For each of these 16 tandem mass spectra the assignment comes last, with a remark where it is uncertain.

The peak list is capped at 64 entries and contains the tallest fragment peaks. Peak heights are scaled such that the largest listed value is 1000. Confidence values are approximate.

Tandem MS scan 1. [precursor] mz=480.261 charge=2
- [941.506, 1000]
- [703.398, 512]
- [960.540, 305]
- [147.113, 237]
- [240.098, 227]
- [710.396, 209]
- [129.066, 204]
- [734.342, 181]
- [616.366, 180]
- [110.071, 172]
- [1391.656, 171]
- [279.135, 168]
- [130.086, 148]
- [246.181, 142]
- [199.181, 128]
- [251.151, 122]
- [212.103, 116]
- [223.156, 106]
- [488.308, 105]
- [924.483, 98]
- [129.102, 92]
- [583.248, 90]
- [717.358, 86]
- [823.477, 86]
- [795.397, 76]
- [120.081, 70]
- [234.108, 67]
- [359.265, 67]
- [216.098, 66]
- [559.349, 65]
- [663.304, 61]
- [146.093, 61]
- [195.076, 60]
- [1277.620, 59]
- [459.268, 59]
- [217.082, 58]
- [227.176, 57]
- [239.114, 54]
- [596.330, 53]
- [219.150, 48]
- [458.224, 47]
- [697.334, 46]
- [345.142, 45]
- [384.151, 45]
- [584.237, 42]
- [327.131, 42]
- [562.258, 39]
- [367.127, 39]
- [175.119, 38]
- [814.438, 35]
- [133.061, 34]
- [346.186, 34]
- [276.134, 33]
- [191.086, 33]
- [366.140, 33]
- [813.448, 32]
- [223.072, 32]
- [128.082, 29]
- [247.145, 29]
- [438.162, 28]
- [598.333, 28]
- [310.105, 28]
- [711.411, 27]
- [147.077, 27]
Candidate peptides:
#1 QQSGAELVK (very high, 99%)
Bond coverage: 7 of 8
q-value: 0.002
Observed mass: 958.507 Da
Termini: one end was not made by the enzyme
Fragment matches: y1-H2O 129.102, y1-NH3 130.086, y1 147.113, int(SGA) 216.098, b2-H2O 239.114, b2-NH3 240.098, y2 246.181, b3-NH3 327.131, int(SGAE) 345.142, y3 359.265, b4-NH3 384.151, y4 488.308, y5 559.349, b6-H2O 583.248, b6-NH3 584.237, y6 616.366, y7 703.398, b8-H2O 795.397, y8-H2O 813.448, y8-NH3 814.438

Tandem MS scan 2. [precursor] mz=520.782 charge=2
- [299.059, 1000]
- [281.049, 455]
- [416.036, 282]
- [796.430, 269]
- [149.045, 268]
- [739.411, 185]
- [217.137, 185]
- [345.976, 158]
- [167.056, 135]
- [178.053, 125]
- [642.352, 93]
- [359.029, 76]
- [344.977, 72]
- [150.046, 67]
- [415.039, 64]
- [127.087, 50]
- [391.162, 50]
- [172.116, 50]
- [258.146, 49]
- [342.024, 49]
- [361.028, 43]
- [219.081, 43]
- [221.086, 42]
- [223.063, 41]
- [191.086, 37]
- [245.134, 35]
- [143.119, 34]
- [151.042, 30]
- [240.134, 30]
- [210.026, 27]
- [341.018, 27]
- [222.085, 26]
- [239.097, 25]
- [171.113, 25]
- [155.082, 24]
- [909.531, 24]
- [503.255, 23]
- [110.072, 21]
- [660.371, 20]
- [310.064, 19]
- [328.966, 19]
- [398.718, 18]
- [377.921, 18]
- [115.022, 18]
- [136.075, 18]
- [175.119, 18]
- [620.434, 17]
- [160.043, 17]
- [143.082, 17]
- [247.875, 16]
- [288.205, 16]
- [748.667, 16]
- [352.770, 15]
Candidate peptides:
#1 MLGPPQELR (very high, 99%)
Bond coverage: 6 of 8
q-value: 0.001
Observed mass: 1039.549 Da
Termini: one end was not made by the enzyme
Fragment matches: y1 175.119, a2 217.137, b2 245.134, y2 288.205, y7++ 398.718, y5 642.352, y6 739.411, y7 796.430, y8 909.531

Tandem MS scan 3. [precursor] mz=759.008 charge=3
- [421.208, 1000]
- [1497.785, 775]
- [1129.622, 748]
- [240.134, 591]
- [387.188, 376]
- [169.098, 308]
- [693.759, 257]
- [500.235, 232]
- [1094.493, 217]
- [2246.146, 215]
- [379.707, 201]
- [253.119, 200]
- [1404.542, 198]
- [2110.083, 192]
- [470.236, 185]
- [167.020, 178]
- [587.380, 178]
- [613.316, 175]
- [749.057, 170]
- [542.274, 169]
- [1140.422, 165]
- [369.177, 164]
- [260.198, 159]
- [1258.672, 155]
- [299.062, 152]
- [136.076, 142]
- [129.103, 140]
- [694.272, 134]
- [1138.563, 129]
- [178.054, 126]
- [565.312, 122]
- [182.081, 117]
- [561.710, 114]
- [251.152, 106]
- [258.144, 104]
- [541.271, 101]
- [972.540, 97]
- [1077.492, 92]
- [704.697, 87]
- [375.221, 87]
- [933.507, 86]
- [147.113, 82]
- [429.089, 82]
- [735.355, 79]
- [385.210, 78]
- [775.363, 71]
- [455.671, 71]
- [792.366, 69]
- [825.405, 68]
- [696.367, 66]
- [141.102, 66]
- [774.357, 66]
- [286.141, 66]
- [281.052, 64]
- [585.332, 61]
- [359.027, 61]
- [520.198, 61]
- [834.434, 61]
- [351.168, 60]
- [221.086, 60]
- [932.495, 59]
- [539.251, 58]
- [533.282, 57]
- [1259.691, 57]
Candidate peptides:
#1 LHC[+57.0215]SHC[+57.0215]DETYTLPQN[+0.9840]GTIK (high, 90%)
Bond coverage: 9 of 18
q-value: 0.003
Observed mass: 2274.002 Da
Fragment matches: y1-H2O 129.103, Y immonium 136.076, y1 147.113, b2 251.152, y5-H2O++ 258.144, y2 260.198, y7++ 379.707, b7++ 455.671, b8++ 520.198, b9-H2O++ 561.710, b11-H2O++ 693.759, y9 972.540, b9 1140.422, b11 1404.542

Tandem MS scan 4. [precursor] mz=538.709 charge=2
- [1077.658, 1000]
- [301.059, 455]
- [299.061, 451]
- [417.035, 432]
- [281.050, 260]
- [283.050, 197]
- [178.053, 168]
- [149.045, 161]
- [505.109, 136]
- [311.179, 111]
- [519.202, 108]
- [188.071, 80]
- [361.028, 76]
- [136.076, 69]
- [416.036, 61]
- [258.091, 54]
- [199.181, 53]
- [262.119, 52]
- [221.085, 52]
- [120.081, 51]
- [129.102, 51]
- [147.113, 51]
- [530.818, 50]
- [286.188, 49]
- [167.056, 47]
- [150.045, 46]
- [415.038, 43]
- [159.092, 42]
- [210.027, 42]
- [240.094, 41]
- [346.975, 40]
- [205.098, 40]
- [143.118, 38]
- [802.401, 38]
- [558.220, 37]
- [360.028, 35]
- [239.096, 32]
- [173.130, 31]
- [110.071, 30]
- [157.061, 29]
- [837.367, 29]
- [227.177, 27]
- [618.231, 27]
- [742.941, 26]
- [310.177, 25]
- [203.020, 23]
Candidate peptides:
#1 ANDQEPC[+57.0215]GW (low, 60%)
Observed mass: 1075.403 Da
Fragment matches: W immonium 159.092, y1 205.098, y2 262.119, y4 519.202, b5 558.220

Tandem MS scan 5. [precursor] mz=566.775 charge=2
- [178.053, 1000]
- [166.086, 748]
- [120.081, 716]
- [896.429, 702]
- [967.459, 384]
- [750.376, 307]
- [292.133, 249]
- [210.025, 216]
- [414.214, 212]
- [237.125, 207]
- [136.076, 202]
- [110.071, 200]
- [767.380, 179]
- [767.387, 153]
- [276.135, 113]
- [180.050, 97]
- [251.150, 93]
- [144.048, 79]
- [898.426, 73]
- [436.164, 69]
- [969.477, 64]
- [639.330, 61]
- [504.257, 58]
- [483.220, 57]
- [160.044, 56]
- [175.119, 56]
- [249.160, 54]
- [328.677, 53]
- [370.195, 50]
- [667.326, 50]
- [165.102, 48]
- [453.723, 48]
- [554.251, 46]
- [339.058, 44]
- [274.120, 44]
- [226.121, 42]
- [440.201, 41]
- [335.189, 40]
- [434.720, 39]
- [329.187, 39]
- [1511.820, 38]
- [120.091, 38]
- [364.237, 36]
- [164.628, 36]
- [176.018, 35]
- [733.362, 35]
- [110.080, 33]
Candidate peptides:
#1 YIHPQQEAF (very high, 99%)
Bond coverage: 6 of 8
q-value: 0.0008
Observed mass: 1131.535 Da
Termini: one end was not made by the enzyme
Fragment matches: H immonium 110.071, F immonium 120.081, Y immonium 136.076, y1 166.086, y2 237.125, a2 249.160, int(IH) 251.150, b3 414.214, b7-NH3++ 440.201, int(PQQE) 483.220, b5 639.330, b6 767.380, b7 896.429, b8 967.459, y8 969.477

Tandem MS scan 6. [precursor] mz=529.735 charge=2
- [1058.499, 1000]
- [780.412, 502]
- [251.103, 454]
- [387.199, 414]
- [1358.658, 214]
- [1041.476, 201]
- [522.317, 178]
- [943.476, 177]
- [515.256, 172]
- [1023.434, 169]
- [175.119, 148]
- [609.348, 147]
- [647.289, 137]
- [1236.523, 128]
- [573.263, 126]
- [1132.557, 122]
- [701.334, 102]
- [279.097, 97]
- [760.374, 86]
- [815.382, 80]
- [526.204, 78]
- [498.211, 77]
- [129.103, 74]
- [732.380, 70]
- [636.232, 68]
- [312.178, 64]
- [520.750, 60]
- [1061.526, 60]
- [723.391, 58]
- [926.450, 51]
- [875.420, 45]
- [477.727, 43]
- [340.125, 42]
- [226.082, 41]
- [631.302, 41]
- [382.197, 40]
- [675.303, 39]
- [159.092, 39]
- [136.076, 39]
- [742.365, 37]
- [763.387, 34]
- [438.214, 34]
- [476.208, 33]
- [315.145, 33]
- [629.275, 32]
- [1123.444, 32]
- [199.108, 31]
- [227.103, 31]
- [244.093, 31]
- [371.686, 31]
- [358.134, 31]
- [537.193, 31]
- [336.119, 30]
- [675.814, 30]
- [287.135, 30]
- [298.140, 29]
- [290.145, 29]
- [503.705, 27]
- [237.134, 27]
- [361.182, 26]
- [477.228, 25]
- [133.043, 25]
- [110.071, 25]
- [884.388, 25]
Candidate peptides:
#1 ENNWQPDR (very high, 99%)
Bond coverage: 6 of 7
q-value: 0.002
Observed mass: 1057.455 Da
Termini: one end was not made by the enzyme
Fragment matches: W immonium 159.092, y1 175.119, b2-H2O 226.082, b2 244.093, y2 290.145, b3-H2O 340.125, b3 358.134, y3 387.199, y4 515.256, b4-H2O 526.204, y5 701.334, y6 815.382

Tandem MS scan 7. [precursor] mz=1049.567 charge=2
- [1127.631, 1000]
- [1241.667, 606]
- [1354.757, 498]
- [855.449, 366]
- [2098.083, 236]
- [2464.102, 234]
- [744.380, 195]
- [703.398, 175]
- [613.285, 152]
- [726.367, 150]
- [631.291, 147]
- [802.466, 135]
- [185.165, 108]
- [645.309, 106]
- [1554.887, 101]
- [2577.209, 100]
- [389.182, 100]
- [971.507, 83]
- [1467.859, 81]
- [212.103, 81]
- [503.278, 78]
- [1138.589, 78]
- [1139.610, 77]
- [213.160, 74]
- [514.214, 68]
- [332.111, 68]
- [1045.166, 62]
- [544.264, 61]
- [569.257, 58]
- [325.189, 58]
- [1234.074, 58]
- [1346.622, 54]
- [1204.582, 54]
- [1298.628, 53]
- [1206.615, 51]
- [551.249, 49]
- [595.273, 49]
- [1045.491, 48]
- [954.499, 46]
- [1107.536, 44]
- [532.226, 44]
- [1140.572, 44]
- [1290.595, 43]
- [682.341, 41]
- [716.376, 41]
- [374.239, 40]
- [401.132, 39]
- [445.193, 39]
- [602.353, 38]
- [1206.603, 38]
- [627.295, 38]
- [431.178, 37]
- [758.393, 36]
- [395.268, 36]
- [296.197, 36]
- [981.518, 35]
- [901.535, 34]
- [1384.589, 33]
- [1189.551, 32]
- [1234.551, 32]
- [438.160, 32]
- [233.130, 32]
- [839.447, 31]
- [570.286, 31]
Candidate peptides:
#1 IVSDESILNPEVVTVENLK (very high, 99%)
Bond coverage: 12 of 18
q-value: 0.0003
Observed mass: 2097.119 Da
Termini: one end was not made by the enzyme
Fragment matches: a2 185.165, int(NP) 212.103, b2 213.160, int(LNP) 325.189, int(SDE) 332.111, y3 374.239, int(VSDE) 431.178, int(DESI) 445.193, y4 503.278, b5 544.264, y5 602.353, b6-H2O 613.285, b6 631.291, y6 703.398, b7-H2O 726.367, b7 744.380, y7 802.466, b8-H2O 839.447, y8 901.535, b9 971.507, y10 1127.631, y11 1241.667, y12 1354.757, y13 1467.859, y14 1554.887

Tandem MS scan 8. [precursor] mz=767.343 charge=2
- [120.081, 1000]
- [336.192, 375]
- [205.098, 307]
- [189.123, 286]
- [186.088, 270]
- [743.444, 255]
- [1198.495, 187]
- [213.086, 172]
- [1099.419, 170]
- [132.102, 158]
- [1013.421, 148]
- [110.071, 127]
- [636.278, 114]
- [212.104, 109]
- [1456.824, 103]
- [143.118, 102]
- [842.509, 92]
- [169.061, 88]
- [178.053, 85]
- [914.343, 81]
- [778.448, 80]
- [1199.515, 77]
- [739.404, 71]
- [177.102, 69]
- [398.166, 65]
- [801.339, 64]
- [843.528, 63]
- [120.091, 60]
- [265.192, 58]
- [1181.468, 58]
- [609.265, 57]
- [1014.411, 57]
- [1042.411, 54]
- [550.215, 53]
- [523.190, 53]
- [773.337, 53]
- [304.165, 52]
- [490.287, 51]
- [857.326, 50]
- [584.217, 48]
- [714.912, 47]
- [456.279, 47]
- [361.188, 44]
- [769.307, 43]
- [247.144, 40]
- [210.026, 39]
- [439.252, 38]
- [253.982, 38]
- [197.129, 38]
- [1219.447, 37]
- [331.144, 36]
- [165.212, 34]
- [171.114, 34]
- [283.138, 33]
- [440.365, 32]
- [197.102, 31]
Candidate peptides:
#1 ANPDPNC[+57.0215]C[+57.0215]LGVFGL (very high, 99%)
Bond coverage: 10 of 13
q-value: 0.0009
Observed mass: 1532.671 Da
Termini: one end was not made by the enzyme
Fragment matches: F immonium 120.081, y1 132.102, b2-NH3 169.061, y2-H2O 171.114, int(FG-CO) 177.102, b2 186.088, y2 189.123, int(FG) 205.098, int(NP) 212.104, int(PD) 213.086, int(VF) 247.144, b3 283.138, int(GVF) 304.165, int(C[+57.0215]LG) 331.144, y3 336.192, int(GVFG) 361.188, b4 398.166, b6 609.265, b7 769.307, a9 1014.411, b9 1042.411, b10 1099.419, b11-NH3 1181.468, b11 1198.495

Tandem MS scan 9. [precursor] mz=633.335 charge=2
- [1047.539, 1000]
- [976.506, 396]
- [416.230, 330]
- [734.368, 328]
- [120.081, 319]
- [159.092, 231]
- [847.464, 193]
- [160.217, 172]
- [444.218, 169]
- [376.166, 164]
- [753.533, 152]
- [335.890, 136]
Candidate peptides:
#1 KFESEILEAIS (high, 85%)
Bond coverage: 4 of 10
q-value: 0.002
Observed mass: 1264.655 Da
Termini: one end was not made by the enzyme
Fragment matches: F immonium 120.081, b6 734.368, b7 847.464, b8 976.506, b9 1047.539

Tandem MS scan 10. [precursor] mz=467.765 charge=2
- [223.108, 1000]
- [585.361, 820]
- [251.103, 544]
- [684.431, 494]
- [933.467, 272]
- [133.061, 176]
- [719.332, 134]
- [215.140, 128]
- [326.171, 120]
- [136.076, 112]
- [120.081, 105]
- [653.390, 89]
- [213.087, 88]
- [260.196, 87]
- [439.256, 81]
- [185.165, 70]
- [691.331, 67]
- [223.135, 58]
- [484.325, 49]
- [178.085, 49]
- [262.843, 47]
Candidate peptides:
#1 SYVPDILK (low, 55%)
Observed mass: 933.515 Da
Fragment matches: Y immonium 136.076, int(PD) 213.087, a2 223.108, b2 251.103, y2 260.196, int(PDI) 326.171, int(PDIL) 439.256, y5 585.361, y6 684.431

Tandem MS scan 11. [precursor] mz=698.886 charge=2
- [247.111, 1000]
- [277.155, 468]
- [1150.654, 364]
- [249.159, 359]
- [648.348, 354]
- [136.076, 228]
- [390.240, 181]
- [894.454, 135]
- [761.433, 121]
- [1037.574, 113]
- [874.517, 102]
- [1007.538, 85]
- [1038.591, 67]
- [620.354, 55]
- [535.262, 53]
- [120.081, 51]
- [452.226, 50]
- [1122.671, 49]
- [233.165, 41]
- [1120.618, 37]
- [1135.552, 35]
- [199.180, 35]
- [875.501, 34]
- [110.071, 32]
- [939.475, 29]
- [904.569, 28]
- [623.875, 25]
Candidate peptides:
#1 YLILPVHSNIPM (high, 85%)
Bond coverage: 5 of 11
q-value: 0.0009
Observed mass: 1395.757 Da
Termini: one end was not made by the enzyme
Fragment matches: H immonium 110.071, Y immonium 136.076, y2 247.111, a2 249.159, b2 277.155, b3 390.240, int(HSNI) 452.226, int(PVHSN) 535.262, int(PVHSNI) 648.348, y8 894.454, y9 1007.538, b9 1037.574, y10 1120.618, a10 1122.671, b10 1150.654

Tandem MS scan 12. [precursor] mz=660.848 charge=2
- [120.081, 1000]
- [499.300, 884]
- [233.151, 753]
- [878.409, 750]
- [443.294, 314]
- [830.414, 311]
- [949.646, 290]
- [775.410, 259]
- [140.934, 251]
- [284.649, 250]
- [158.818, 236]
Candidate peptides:
#1 KMDADGFLPITL (low, 60%)
Observed mass: 1319.681 Da
Fragment matches: F immonium 120.081, y2 233.151, y4 443.294, b8 878.409

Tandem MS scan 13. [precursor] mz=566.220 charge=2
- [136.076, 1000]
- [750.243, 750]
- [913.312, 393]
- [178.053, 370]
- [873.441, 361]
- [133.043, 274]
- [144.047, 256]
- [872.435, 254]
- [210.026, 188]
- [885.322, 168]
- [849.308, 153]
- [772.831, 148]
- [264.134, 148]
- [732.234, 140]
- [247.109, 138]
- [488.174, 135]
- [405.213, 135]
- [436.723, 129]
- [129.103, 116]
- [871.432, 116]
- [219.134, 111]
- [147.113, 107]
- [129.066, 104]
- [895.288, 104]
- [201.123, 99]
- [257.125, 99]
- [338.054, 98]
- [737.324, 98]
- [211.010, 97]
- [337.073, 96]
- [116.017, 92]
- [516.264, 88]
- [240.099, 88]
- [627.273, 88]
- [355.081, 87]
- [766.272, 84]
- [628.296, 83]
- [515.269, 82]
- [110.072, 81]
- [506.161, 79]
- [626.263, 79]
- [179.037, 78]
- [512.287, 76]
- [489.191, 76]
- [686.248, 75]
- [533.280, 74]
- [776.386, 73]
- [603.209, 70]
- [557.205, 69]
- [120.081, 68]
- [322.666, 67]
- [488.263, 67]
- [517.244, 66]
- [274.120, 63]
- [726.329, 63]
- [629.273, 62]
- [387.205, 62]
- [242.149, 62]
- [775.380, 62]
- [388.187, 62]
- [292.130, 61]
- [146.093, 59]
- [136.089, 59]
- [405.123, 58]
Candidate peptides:
#1 M[+15.9949]PC[+57.0215]TEDYLS (high, 95%)
Bond coverage: 4 of 8
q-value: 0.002
Observed mass: 1130.425 Da
Termini: one end was not made by the enzyme
Fragment matches: C(cam) immonium 133.043, Y immonium 136.076, y2-H2O 201.123, y2 219.134, b3 405.123, p-H2O++ 557.205, int(PC[+57.0215]TED) 603.209, y5 626.263, b6-CH4SO 686.248, b6-H2O 732.234, b6 750.243, int(PC[+57.0215]TEDY) 766.272, b7-CH4SO 849.308, b7-H2O 895.288, b7 913.312

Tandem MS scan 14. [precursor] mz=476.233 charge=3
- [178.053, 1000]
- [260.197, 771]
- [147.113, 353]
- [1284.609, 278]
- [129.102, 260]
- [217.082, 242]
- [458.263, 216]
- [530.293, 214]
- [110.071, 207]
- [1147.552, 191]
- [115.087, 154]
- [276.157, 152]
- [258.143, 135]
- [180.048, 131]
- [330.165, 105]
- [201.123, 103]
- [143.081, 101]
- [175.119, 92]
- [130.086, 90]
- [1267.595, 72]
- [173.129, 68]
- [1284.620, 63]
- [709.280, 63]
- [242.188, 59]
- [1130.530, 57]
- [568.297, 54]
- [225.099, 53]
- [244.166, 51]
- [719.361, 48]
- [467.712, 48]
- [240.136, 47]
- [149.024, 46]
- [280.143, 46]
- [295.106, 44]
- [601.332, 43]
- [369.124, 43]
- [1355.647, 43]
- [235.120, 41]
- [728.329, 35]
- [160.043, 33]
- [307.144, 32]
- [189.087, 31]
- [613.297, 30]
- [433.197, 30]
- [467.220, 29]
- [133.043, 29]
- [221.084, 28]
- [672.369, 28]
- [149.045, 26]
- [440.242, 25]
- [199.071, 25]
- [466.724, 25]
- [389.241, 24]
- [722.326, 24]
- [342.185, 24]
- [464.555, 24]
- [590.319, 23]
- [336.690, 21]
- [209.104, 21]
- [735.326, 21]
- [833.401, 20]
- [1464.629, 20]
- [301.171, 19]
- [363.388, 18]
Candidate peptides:
#1 AAHWQQHQQHR (very high, 99%)
Bond coverage: 6 of 10
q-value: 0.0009
Observed mass: 1425.677 Da
Termini: one end was not made by the enzyme
Fragment matches: H immonium 110.071, a2 115.087, b2 143.081, y1 175.119, b3 280.143, y3 440.242, y4 568.297, y8-NH3 1130.530, y8 1147.552, y9-NH3 1267.595, y9 1284.609, y10 1355.647

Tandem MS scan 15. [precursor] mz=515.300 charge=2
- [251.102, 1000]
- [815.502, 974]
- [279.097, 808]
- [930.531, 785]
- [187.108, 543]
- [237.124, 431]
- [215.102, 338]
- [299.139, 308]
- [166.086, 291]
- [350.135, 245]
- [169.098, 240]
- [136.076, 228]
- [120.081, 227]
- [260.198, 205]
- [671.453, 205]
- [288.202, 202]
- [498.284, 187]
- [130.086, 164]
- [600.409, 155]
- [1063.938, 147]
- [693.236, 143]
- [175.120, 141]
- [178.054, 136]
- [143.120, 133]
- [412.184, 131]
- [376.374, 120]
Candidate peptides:
#1 VDGSAIQVLK (very high, 99%)
Bond coverage: 5 of 9
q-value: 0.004
Observed mass: 1028.585 Da
Termini: one end was not made by the enzyme
Fragment matches: y1-NH3 130.086, a2 187.108, b2 215.102, y2 260.198, b5-H2O 412.184, y5 600.409, y6 671.453, y8 815.502, y9 930.531

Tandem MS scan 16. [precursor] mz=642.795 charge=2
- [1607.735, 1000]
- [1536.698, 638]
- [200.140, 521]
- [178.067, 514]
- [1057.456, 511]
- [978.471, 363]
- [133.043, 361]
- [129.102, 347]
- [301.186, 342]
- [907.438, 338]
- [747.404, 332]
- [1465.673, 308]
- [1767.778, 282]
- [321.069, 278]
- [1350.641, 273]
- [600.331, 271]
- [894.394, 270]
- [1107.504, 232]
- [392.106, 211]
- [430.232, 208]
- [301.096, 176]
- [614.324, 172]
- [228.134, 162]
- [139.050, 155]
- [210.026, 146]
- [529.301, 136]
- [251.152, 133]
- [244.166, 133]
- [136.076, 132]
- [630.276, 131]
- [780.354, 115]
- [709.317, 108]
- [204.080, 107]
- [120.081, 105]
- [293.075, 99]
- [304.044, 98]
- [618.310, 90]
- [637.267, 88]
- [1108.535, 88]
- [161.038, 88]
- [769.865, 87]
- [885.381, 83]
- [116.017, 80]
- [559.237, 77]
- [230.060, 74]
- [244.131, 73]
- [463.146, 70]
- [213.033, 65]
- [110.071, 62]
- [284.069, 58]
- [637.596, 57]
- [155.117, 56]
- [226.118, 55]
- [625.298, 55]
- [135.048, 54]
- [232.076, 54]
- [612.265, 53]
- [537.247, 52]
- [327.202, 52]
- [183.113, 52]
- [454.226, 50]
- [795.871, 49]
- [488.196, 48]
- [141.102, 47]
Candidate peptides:
#1 NIYNAC[+57.0215]C[+57.0215]TLR (moderate, 80%)
Observed mass: 1283.575 Da
Fragment matches: C(cam) immonium 133.043, Y immonium 136.076, a2 200.140, b2 228.134, y5 709.317, y6 780.354, y7 894.394, y8 1057.456

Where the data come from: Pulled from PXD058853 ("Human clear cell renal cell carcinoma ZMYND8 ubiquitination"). The sample originates from Homo sapiens. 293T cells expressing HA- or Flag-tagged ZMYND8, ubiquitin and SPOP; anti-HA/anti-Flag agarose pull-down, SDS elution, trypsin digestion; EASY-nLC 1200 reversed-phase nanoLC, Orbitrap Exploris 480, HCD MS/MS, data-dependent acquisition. Proteins were digested with trypsin. These are deconvoluted peaks, so an ion of higher charge, the precursor included, can appear at its 1+ m/z.